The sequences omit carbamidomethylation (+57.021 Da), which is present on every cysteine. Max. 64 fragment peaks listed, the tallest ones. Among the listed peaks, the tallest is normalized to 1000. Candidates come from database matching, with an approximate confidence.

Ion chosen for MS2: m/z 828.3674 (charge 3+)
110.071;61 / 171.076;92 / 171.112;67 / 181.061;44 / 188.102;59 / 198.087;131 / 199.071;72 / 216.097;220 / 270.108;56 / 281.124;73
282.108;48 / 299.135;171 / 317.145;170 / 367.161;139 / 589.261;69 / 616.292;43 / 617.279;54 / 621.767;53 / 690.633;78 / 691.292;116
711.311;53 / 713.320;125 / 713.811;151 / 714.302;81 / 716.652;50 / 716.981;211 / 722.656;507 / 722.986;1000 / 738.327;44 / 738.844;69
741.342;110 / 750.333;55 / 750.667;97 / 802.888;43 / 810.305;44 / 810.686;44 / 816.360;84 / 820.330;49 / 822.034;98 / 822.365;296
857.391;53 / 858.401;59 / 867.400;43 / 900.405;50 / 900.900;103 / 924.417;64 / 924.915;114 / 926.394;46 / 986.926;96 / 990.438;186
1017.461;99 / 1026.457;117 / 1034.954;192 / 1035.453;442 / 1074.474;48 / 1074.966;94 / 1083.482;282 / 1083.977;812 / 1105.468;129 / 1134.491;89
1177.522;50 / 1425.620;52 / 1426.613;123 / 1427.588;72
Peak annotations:
- y6, 691.292
- y7 +E, 820.330
- y9 +GL, 990.438
- y10 +N[Deamidated], 1105.468
- y11++ +H, 621.767
- y13 +PS, 1426.613
- y13++, 713.811
- y16++ +SSL, 857.391
- y17++ +S, 900.900
- y19++ +GD, 986.926
- y20++ +P, 1035.453
- y21++ +P, 1083.977
- y21+++, 722.986
- y22++ +T, 1134.491
- b2 +QS, 216.097
- b3 +T, 317.145
- y20-H2O++, 1026.457
- y21-H2O++, 1074.966
- b2-H2O, 198.087
- b2-NH3, 199.071
- b3-H2O, 299.135
- b10-H2O, 926.394
- b15-H2O++, 738.327
- b21-NH3++, 1074.474
- a2, 188.102
- parent-H2O+++, 822.365
- internal-GL, 171.112
- internal-PGD, 270.108
- internal-PPGD, 367.161
- imm(H), 110.071
Proposed peptide: QSTPPGDSSSLPSHN[Deamidated]GLEKEDGQD
Estimated confidence: 0.99
Formula: C100H155N29O45
Theoretical neutral mass: 2482.0732 Da
Precursor error: +2.9 ppm
Intensity explained: 61%
Cleavages seen: 12 of 23
Source protein: Beta-taxilin (TXLNB, Q8N3L3)
Taxon: Homo sapiens

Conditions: Taxon: Homo sapiens. Tandem mass spectra were obtained by HCD.